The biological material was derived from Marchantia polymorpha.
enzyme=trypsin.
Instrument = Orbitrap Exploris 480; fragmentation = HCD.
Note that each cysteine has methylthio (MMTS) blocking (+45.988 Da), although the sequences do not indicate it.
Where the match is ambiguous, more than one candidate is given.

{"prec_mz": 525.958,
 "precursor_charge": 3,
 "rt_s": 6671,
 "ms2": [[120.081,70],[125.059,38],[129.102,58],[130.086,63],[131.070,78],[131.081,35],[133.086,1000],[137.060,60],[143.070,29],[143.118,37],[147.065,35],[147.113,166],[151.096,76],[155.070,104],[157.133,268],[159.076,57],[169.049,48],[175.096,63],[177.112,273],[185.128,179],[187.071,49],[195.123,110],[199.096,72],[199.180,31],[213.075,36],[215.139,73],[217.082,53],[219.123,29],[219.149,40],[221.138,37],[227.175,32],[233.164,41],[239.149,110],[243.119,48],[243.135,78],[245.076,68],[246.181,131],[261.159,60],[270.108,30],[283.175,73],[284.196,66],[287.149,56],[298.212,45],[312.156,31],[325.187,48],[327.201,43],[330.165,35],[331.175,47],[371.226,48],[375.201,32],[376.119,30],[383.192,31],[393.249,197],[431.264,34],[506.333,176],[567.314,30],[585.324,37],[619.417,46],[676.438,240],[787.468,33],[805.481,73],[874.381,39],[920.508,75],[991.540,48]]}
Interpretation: ALLESAADEGLLFVK
Match confidence: 0.99
Elemental formula: C72H118N16O23 | Matched intensity: 38% | Cleavages seen: 11 of 14 | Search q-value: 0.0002 | Protein: Lipoyl-binding domain-containing protein (AXG93_1335s1120, A0A176W7L6) | Location: 202-216 | Protein's organism: Marchantia polymorpha | Order taken from the database: A1-L2, E4-A6
Fragment annotation:
imm F 120.081
y1-H2O 129.102
y1-NH3 130.086
y1 147.113
a2 157.133
b2 185.128
y2 246.181
GLL internal 284.196
b3 298.212
LES-H2O internal 312.156
LES internal 330.165
y3 393.249
GLLF internal 431.264
y4 506.333
b6-H2O 567.314
b6 585.324
y5 619.417
y6 676.438
y7-H2O 787.468
y7 805.481
y8 920.508
y9 991.540